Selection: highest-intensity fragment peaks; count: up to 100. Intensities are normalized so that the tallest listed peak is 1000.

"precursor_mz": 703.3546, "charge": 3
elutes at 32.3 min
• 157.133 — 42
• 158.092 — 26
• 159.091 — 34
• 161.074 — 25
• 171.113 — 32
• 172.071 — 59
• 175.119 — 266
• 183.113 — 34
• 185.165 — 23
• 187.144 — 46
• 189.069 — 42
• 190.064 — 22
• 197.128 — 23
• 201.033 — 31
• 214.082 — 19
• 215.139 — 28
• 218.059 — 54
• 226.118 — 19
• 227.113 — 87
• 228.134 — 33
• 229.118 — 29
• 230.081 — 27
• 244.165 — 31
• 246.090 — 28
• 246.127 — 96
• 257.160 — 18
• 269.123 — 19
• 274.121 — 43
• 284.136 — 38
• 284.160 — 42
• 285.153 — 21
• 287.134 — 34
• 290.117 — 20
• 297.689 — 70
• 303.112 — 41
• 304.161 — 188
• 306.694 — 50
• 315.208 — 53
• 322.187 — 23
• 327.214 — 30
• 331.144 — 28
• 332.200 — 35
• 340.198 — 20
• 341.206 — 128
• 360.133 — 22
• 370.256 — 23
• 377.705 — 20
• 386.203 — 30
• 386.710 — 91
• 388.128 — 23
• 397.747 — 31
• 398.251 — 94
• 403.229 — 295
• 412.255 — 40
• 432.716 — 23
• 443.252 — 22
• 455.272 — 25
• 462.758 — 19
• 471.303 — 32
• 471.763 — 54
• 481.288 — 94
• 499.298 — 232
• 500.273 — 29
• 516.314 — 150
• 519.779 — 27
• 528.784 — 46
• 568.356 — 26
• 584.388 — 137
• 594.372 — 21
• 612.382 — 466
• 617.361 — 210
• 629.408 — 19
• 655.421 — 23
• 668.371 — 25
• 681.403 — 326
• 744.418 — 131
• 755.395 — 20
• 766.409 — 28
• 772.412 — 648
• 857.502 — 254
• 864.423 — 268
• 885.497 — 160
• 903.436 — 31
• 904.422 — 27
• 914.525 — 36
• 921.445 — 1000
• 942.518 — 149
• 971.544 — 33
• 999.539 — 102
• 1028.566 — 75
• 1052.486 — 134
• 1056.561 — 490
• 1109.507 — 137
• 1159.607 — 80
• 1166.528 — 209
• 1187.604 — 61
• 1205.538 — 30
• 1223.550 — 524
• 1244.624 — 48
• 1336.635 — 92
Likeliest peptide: RGLATLC[Carbamidomethyl]IGGGMGC[Carbamidomethyl]STIVER [firm]
Modified residues: carbamidomethylation on C7 and carbamidomethylation on C14
Explained intensity: 86%
Residues whose order the peaks leave open: R1-L3, C14-S15
Peak identities: y1-NH3 = 158.092, internal GM-CO = 161.074, internal GL = 171.113, internal GGG = 172.071, y1 = 175.119, internal TL-CO = 187.144, internal GM = 189.069, internal GC[Carbamidomethyl]-CO = 190.064, internal TL-H2O = 197.128, internal TL = 215.139, internal GC[Carbamidomethyl] = 218.059, internal IGG = 228.134, internal VE = 229.118, internal GGM = 246.090, internal LC[Carbamidomethyl]-CO = 246.127, internal LC[Carbamidomethyl] = 274.121, internal IGGG = 285.153, y2-NH3 = 287.134, b6-H2O²⁺ = 297.689, internal GGGM = 303.112, y2 = 304.161, b6²⁺ = 306.694, b3 = 327.214, internal C[Carbamidomethyl]IG = 331.144, a4 = 370.256, b7-H2O²⁺ = 377.705, y3-NH3 = 386.203, b7²⁺ = 386.710, b4 = 398.251, y3 = 403.229, y7²⁺ = 432.716, b8²⁺ = 443.252, b9-H2O²⁺ = 462.758, a5 = 471.303, b9²⁺ = 471.763, b5-H2O = 481.288, b5 = 499.298, b10²⁺ = 500.273, y4 = 516.314, b11-H2O²⁺ = 519.779, b11²⁺ = 528.784, a6 = 584.388, b6-H2O = 594.372, b6 = 612.382, y5 = 617.361, a7 = 744.418, b7 = 772.412, a8 = 857.502, y7 = 864.423, b8 = 885.497, y8-H2O = 903.436, y8-NH3 = 904.422, a9 = 914.525, y8 = 921.445, b9 = 942.518, a10 = 971.544, b10 = 999.539, a11 = 1028.566, y9 = 1052.486, b11 = 1056.561, y10 = 1109.507, a12 = 1159.607, y11 = 1166.528, b12 = 1187.604, y12-H2O = 1205.538, y12 = 1223.550, b13 = 1244.624, y13 = 1336.635

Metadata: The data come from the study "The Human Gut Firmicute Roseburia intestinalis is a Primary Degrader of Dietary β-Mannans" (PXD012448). The sample material stems from Roseburia intestinalis L1-82. Mid-exponential cultures; bead-beating lysis, TCA precipitation, SDS-PAGE cut into five slices, in-gel tryptic digestion, C18 ZipTip desalting; nanoLC-MS/MS on Q Exactive; MaxQuant label-free quantification. Sample conditions: strain: L1-82; genome: PRJNA30005; medium: YCFA with 0.5% glucose; time: mid-exponential phase. Proteins were cut into peptides with trypsin. Data were collected with HCD fragmentation on Q Exactive.